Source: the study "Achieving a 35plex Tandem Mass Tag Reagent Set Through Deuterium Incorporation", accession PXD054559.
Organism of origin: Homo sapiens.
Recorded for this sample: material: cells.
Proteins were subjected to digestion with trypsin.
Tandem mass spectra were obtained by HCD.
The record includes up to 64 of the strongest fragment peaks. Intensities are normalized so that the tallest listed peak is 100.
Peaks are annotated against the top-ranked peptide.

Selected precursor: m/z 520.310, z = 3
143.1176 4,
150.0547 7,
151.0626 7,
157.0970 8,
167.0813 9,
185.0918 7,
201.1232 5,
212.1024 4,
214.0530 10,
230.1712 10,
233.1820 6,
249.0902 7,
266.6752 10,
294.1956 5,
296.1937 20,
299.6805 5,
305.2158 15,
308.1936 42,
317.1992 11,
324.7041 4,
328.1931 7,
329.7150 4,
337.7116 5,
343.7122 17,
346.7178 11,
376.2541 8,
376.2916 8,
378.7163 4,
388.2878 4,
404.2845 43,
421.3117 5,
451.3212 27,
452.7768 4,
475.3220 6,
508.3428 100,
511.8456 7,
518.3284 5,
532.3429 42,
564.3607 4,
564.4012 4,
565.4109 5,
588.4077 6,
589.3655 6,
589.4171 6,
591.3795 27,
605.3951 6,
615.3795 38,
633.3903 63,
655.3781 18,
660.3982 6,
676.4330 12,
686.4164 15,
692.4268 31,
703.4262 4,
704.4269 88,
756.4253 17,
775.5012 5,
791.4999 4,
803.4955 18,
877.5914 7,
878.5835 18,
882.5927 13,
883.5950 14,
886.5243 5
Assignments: 451.3212 (y1), 508.3428 (y2), 655.3781 (y3), 328.1931 (y3^2), 756.4253 (y4), 378.7163 (y4^2), 404.2845 (b1), 532.3429 (b2), 633.3903 (b3), 704.4269 (b4), 803.4955 (b5), 591.3795 (y3-CH4SO), 296.1937 (y3-CH4SO^2), 692.4268 (y4-CH4SO), 346.7178 (y4-CH4SO^2), 791.4999 (y5-CH4SO), 615.3795 (b3-H2O), 686.4164 (b4-H2O), 376.2916 (a1), 605.3951 (a3), 676.4330 (a4), 775.5012 (a5), 201.1232 (int VT), 249.0902 (int TM(ox)), 305.2158 (cleaved tag)
Peptide matches:
1. (tmtpro)-VQTAVTM(ox)GK(tmtpro) - secure, 99%
Protein: Charged multivesicular body protein 1b (CHMP1B, Q7LBR1)
Taxon: Homo sapiens
Order not fixed by the main ion series: none